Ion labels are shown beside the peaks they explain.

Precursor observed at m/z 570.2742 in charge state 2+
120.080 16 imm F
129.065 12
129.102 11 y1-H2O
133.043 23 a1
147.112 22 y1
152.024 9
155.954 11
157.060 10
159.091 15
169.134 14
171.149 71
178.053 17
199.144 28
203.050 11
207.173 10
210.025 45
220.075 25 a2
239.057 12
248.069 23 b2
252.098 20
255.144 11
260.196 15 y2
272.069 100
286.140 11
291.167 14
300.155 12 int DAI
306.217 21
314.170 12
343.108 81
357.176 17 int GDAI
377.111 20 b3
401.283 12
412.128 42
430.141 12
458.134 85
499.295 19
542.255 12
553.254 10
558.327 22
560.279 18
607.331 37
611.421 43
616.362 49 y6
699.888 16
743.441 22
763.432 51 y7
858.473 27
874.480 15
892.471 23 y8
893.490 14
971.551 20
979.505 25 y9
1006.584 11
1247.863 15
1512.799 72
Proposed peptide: C[+57.0215]SEFGDAIIK
Certainty: almost certain, 99%
Alternative assignments: none found
PTMs: carbamidomethylation on C1; Chemical formula: C49H78N12O17S; Monoisotopic mass: 1138.5329 Da; Cleavages seen: 6 of 9; Measured neutral mass: 1138.534 Da; Stretches of unproven order: G5-I8

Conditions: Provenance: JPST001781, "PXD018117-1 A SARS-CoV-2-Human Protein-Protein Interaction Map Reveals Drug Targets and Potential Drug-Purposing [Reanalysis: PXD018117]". Cleavage enzyme: trypsin. Mass spectrometer used: Q Exactive Plus.